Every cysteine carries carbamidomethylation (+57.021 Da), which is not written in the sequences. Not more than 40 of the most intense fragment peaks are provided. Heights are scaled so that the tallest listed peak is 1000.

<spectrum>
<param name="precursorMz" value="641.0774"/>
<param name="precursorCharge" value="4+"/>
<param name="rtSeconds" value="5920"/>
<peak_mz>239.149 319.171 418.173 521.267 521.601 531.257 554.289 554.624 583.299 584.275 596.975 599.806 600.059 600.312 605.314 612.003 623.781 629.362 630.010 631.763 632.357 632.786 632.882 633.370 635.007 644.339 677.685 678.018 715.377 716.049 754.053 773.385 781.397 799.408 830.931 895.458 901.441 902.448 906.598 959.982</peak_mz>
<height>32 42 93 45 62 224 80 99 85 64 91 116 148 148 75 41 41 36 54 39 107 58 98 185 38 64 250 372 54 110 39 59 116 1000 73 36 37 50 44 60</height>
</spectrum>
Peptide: FERDLKAGTITEAEVQELIDHF (confidence 0.90)
Molecular formula: C114H177N29O38; Precursor mass error: -0.2 ppm; Explained intensity: 61%; Bond coverage: 7 of 21; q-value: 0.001; Measured neutral mass: 2560.280 Da; Residues whose order the peaks leave open: F1-E14, D20-H21
Peak labels:
- y3, 418.17
- y4, 531.26
- y5, 644.34
- y6, 773.39
- y7, 901.44
- b14 2+, 781.40
- b14 3+, 521.27
- b15 2+, 830.93
- b15 3+, 554.29
- b16 3+, 596.98
- b18 3+, 677.69
- b19 3+, 715.38
- b21 3+, 799.41
- b14 3+ isotope, 521.60
- b15 3+ isotope, 554.62
- b18 3+ isotope, 678.02

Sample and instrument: Taxon: Chlamydomonas reinhardtii. Conditions of this sample: run type: fraction series; strain: UTEX 90; material: whole-cell native extract; treatment: DSSO crosslinking (0.5 mM, 1 hour); extract: size exclusion chromatography fraction of native extract; fraction: SEC fraction 15. The proteins were cleaved with chymotrypsin. Which instrument and fragmentation? Orbitrap Fusion Lumos and CID.